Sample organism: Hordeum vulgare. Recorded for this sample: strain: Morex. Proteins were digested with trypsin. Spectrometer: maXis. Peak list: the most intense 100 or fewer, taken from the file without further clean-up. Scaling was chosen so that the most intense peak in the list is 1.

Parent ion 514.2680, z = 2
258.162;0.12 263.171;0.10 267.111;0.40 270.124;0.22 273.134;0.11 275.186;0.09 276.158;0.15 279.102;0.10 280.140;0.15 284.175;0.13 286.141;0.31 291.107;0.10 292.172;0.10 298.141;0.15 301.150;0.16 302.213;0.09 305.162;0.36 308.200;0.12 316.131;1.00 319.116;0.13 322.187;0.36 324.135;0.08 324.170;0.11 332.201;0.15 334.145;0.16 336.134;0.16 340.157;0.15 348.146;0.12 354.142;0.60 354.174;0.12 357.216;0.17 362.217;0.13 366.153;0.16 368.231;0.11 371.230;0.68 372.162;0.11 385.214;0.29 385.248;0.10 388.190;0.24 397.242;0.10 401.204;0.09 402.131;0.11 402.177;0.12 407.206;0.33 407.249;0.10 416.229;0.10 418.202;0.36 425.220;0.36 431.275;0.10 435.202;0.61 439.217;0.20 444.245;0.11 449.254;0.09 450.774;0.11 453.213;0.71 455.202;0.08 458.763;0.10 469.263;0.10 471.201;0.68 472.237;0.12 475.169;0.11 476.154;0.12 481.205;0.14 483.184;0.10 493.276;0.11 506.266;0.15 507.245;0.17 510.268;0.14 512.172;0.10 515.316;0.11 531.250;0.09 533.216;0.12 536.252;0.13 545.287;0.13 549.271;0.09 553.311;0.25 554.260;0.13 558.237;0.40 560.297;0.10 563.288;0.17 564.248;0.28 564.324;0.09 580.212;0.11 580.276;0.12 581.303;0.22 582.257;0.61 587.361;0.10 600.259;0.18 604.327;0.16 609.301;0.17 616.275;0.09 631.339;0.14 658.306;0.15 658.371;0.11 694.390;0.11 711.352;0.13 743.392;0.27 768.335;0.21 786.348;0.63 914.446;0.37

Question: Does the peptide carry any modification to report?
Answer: Modifications to report: none.

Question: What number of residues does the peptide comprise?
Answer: 8 residues in total.

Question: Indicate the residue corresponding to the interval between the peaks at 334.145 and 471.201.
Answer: The spacing comes out at 137.056. That corresponds to histidine (H), residue mass 137.059.

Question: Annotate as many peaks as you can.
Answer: 316.131 is y2-H2O, 324.170 is int(VSH), 334.145 is y2, 336.134 is int(SHE-H2O), 354.142 is int(SHE), 357.216 is int(KEV), 371.230 is b3, 453.213 is int(EVSH), 471.201 is y3, 558.237 is y4, 694.390 is b6, 768.335 is y6-H2O, 786.348 is y6, 914.446 is y7

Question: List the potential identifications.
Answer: IKEVSHEW, probability 98%

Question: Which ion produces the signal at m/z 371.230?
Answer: That's b3 at m/z 371.230, in other words the first 3 residues (IKE), charge 1+.

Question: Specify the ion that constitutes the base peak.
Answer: m/z 316.131 represents y2-H2O, namely the last 2 residues (EW), charge 1+ after loss of water.